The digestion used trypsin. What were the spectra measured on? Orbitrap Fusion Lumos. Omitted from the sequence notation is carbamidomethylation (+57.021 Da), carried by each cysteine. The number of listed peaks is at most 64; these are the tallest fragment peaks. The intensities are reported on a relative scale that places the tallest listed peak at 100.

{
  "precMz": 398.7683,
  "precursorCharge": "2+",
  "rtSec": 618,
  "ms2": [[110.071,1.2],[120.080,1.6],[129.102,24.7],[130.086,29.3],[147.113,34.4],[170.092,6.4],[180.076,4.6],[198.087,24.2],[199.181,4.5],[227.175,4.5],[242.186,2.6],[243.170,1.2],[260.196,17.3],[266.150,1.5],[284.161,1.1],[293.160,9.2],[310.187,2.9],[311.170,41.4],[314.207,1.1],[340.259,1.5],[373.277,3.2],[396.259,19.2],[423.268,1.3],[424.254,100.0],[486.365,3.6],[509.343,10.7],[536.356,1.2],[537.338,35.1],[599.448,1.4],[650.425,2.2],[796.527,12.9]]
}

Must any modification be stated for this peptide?
No modification to report.

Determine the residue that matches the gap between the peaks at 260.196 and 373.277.
The step is 113.081; leucine or isoleucine (L/I) has residue mass 113.084 and matches it.

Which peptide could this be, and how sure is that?
NVPLILK, 85%

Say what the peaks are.
| m/z | ion |
|---|---|
| 129.102 | y1-H2O+ |
| 130.086 | y1-NH3+ |
| 147.113 | y1+ |
| 199.181 | internal LI-CO |
| 227.175 | internal LI |
| 242.186 | y2-H2O+ |
| 243.170 | y2-NH3+ |
| 260.196 | y2+ |
| 293.160 | b3-H2O+ |
| 311.170 | b3+ |
| 340.259 | internal LIL |
| 373.277 | y3+ |
| 396.259 | a4+ |
| 424.254 | b4+ |
| 486.365 | y4+ |
| 509.343 | a5+ |
| 537.338 | b5+ |
| 650.425 | b6+ |
| 796.527 | precursor+ |

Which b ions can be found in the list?
b3, b4, b5 and b6.

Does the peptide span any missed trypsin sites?
No missed sites.

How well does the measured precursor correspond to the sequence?
The calculated m/z is 398.7682, so the error is +0.3 ppm.

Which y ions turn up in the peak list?
y1, y2, y3 and y4.